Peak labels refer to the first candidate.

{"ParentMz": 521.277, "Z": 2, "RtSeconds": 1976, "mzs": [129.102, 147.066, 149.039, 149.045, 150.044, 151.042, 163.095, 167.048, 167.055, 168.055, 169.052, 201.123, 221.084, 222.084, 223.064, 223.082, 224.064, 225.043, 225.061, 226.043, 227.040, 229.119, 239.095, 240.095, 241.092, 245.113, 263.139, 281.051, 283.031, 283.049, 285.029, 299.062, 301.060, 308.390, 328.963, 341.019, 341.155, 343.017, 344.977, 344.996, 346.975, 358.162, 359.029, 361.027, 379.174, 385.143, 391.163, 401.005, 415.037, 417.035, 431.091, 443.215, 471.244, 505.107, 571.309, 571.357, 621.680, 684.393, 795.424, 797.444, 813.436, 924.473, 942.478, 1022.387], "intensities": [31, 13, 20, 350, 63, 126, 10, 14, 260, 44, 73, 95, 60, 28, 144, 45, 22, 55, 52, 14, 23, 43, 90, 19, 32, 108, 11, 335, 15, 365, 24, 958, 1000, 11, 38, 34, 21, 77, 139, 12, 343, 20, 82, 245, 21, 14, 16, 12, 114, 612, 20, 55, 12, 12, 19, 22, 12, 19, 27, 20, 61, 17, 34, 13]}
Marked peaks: [(571.309, "y6"), (684.393, "y7"), (813.436, "y8"), (942.478, "y9"), (229.119, "b2"), (358.162, "b3"), (471.244, "b4"), (795.424, "b8"), (924.473, "y9-18"), (201.123, "a2")]
Best candidate: VEELVGAPID
Confidence: moderate, 75%
Observed mass: 1040.539 Da

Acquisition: Protease: trypsin.